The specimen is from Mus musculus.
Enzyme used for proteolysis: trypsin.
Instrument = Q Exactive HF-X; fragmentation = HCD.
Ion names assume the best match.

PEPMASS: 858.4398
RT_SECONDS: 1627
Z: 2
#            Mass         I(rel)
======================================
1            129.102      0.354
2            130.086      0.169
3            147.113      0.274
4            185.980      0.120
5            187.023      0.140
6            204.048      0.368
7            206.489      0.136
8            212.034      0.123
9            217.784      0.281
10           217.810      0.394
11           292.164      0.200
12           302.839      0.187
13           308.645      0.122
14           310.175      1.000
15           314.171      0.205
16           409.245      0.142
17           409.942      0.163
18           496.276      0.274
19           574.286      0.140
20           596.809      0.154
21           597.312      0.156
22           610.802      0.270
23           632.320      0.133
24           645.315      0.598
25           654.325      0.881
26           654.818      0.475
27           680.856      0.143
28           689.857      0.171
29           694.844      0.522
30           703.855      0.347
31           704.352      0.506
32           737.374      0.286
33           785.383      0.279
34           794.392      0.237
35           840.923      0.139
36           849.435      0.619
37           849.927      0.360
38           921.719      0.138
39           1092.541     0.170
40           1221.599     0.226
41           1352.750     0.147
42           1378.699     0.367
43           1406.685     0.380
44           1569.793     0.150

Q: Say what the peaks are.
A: 147.11: y(1), 310.18: y(2), 409.25: y(3), 496.28: y(4), 645.32: y(10)^2, 737.37: y(12)^2, 314.17: b(3), 610.80: b(10)^2, 654.33: b(11)^2, 1406.69: b(12), 703.86: b(12)^2, 785.38: b(13)^2, 129.10: y(1)-H2O, 130.09: y(1)-NH3, 292.16: y(2)-H2O, 694.84: b(12)-H2O^2, 1378.70: a(12), 849.44: precursor-H2O^2, 849.93: precursor-NH3^2, 704.35: b(12)^2 isotope

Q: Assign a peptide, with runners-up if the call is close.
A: IEALQRHENESVYK
Confidence: confident

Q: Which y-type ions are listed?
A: y1, y2, y3, y4, y10 and y12.

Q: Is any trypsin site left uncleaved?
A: 1 in total, after R6.

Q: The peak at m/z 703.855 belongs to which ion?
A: m/z 703.855 represents b(12)^2, namely the first 12 residues (IEALQRHENESV), charge 2+.